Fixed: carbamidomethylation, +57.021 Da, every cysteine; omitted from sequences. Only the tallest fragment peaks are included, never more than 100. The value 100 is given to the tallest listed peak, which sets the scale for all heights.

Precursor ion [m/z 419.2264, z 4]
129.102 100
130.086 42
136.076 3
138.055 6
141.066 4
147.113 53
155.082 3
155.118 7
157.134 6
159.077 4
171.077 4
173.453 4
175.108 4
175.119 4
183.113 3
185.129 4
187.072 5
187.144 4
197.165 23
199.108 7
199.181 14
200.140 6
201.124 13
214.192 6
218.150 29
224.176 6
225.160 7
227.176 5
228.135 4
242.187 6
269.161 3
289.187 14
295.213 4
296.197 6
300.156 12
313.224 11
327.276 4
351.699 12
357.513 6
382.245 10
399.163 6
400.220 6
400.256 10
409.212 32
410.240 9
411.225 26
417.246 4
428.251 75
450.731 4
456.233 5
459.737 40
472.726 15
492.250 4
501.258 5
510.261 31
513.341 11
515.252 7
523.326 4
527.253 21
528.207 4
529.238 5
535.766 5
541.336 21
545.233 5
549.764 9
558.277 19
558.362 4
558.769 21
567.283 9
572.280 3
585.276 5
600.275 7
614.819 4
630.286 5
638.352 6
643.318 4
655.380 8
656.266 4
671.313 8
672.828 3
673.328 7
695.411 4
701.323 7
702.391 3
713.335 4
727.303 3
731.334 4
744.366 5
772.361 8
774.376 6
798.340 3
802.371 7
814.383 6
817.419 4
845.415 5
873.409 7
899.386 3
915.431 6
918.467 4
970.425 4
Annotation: 129.102 [y1-H2O] | 130.086 [y1-NH3] | 147.113 [y1] | 157.134 [internal IA-CO] | 159.077 [internal AD-CO] | 185.129 [internal IA] | 187.072 [internal AD] | 200.140 [y2-H2O] | 201.124 [y2-NH3] | 214.192 [a2] | 218.150 [y2] | 224.176 [b2-H2O] | 225.160 [b2-NH3] | 228.135 [internal LN] | 242.187 [b2] | 289.187 [y3] | 295.213 [b3-H2O] | 296.197 [b3-NH3] | 300.156 [internal IAD] | 313.224 [b3] | 351.699 [y6++] | 400.220 [y4-NH3] | 400.256 [a4] | 409.212 [y7++] | 410.240 [b4-H2O] | 411.225 [b4-NH3] | 417.246 [y4] | 428.251 [b4] | 450.731 [y8-H2O++] | 459.737 [y8++] | 501.258 [y9-H2O++] | 510.261 [y9++] | 513.341 [a5] | 523.326 [b5-H2O] | 529.238 [internal DREQ] | 541.336 [b5] | 558.277 [y10-H2O++] | 558.769 [y10-NH3++] | 567.283 [y10++] | 614.819 [y11-H2O++] | 638.352 [b6-NH3] | 655.380 [b6] | 672.828 [y12-NH3++] | 702.391 [y6] | 817.419 [y7] | 918.467 [y8]
First choice: KIADLNTTDREQAAK
Posterior probability: 99%
Formula: C69H120N22O26
Monoisotopic mass: 1672.8744 Da
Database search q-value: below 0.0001
Measured neutral mass: 1672.876 Da

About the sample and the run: The study's record names Sulfurospirillum multivorans and Sulfurospirillum cavolei NBRC 109482. Recorded for this sample: material: cells; extract: crude extract, short SDS gel cleanup. The proteins underwent trypsin digestion. Acquired on Orbitrap Fusion with HCD.